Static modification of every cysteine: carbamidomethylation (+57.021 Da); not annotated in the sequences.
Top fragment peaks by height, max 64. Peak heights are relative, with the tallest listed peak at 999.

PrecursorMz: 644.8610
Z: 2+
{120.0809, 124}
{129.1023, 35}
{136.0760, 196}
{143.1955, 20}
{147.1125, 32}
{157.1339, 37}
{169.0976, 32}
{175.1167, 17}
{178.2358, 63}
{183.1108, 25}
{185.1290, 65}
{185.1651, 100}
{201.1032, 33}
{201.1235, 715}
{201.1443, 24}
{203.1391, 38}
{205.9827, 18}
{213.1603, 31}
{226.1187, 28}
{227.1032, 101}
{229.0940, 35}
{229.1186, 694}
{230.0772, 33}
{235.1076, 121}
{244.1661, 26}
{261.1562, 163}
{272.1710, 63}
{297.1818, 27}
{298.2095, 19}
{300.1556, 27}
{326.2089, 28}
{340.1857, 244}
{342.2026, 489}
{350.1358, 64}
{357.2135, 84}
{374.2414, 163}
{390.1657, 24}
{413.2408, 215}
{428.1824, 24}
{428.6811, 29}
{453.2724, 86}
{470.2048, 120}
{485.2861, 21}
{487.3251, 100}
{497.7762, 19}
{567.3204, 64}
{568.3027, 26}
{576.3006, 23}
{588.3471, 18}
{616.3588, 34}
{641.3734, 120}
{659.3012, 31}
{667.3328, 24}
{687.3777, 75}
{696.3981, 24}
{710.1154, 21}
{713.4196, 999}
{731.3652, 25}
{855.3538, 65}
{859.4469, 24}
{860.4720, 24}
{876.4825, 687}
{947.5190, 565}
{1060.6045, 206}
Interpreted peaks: 129.1023 y1-H2O+; 136.0760 imm. Y; 147.1125 y1+; 157.1339 internal-LA-CO; 185.1290 internal-LA; 201.1235 a2+; 227.1032 internal-PE; 229.1186 b2+; 235.1076 internal-AY; 261.1562 y2+; 340.1857 internal-PEI; 342.2026 b3+; 357.2135 y6++; 374.2414 y3+; 390.1657 internal-YPE; 413.2408 b4+; 453.2724 internal-PEIL; 487.3251 y4+; 576.3006 b5+; 696.3981 y6-NH3+; 713.4196 y6+; 876.4825 y7+; 947.5190 y8+; 1060.6045 y9+
Putative peptide: DLLAYPEILNK
Confidence in the match: 0.99
Formula: C60H97N13O18 | Theoretical neutral mass: 1287.7075 Da | Backbone bonds with an ion: 8 of 10 | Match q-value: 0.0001 | Protein match: Acyl-CoA dehydrogenase family member 9, mitochondrial (LOC113505582, A0A7E5WTM1) | Position in protein: 78-88 | Organism: Trichoplusia ni | Observed mass: 1287.707 Da | Order not shown by the fragments: D1-L2, P6-E7

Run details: Species in the dataset: Spodoptera frugiperda and Trichoplusia ni. Conditions of this sample: strain: High Five; material: cells; extract: tryptic peptides, high pH reversed-phase prefractionated; method: MaxQuant Andromeda peak list, HCD FTMS. Proteolysis was carried out with trypsin. The software merged each recognised isotope cluster into one peak at charge 1.